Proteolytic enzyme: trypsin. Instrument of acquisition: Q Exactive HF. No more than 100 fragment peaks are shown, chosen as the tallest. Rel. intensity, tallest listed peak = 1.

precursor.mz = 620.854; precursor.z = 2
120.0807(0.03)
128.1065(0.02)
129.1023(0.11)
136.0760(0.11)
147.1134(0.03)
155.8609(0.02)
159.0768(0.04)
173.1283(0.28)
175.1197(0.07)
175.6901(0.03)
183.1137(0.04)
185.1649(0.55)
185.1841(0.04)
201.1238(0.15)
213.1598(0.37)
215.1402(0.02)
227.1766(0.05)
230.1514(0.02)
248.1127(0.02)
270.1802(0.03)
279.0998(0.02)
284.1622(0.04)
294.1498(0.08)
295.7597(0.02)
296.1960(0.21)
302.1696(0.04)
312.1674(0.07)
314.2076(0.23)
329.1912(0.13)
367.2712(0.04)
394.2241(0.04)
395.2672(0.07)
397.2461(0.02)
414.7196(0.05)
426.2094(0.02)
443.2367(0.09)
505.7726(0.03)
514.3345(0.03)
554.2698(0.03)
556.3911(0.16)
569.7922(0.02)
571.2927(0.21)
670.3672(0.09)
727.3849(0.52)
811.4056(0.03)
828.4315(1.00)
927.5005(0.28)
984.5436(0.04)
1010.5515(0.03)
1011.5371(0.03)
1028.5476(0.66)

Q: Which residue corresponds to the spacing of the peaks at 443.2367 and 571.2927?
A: Peak-to-peak difference 128.0560; matches glutamine (Q), residue mass 128.0586.

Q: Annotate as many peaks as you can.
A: [(175.1197, "y1+ +R"), (329.1912, "y3+ +PG"), (443.2367, "y4+ +N"), (571.2927, "y5+ +Q"), (670.3672, "y6+ +V"), (727.3849, "y7+ +G"), (828.4315, "y8+ +T"), (414.7196, "y8++"), (927.5005, "y9+ +V"), (1028.5476, "y10+ +T"), (213.1598, "b2+ +LV"), (314.2076, "b3+ +T"), (312.1674, "y3-NH3+"), (426.2094, "y4-NH3+"), (554.2698, "y5-NH3+"), (811.4056, "y8-NH3+"), (505.7726, "y10-H2O++"), (296.1960, "b3-H2O+"), (395.2672, "b4-H2O+"), (185.1649, "a2+"), (159.0768, "int. TG"), (173.1283, "int. VT-CO"), (183.1137, "int. VT-H2O"), (201.1238, "int. VT"), (284.1622, "int. TVT-H2O"), (302.1696, "int. TVT")]

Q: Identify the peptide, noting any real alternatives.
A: LVTVTGVQNPGR - 99%

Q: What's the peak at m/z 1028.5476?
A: The signal at m/z 1028.5476 is annotated y10+: the last 10 residues (TVTGVQNPGR), charge 1+.

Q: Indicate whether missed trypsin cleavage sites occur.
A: No missed sites.